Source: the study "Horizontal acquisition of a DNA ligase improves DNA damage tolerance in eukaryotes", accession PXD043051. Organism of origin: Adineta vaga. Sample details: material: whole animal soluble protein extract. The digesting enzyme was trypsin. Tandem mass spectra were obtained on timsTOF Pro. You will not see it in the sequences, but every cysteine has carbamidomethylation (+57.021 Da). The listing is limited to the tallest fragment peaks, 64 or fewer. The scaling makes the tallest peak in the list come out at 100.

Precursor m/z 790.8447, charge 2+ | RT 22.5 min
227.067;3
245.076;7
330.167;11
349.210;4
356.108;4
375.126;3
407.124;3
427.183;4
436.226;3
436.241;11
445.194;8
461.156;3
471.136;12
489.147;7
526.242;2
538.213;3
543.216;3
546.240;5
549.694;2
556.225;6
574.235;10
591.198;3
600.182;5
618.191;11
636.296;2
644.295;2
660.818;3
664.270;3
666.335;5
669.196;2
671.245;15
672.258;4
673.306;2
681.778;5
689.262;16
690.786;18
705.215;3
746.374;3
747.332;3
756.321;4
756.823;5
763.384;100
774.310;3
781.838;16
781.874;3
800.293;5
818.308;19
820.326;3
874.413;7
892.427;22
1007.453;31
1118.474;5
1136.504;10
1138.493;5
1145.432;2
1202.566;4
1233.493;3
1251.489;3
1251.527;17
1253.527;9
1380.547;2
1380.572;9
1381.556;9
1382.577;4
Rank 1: SLEN[+0.9840]EDEPTESTTK, probability 99%
Bond coverage: 10 of 13
Precursor neutral mass: 1579.675 Da
Fragment ions: 227.067: internal-EN[+0.9840]-H2O; 245.076: internal-EN[+0.9840]; 330.167: b3; 349.210: y3; 427.183: b4-H2O; 436.241: y4; 445.194: b4; 489.147: internal-EN[+0.9840]ED; 546.240: a5; 556.225: b5-H2O; 574.235: b5; 666.335: y6; 671.245: b6-H2O; 681.778: y12-H2O²⁺; 689.262: b6; 690.786: y12²⁺; 747.332: y13²⁺; 763.384: y7; 781.838: p-H2O²⁺; 800.293: b7-H2O; 818.308: b7; 874.413: y8-H2O; 892.427: y8; 1007.453: y9; 1118.474: y10-H2O; 1136.504: y10; 1251.527: y11; 1380.572: y12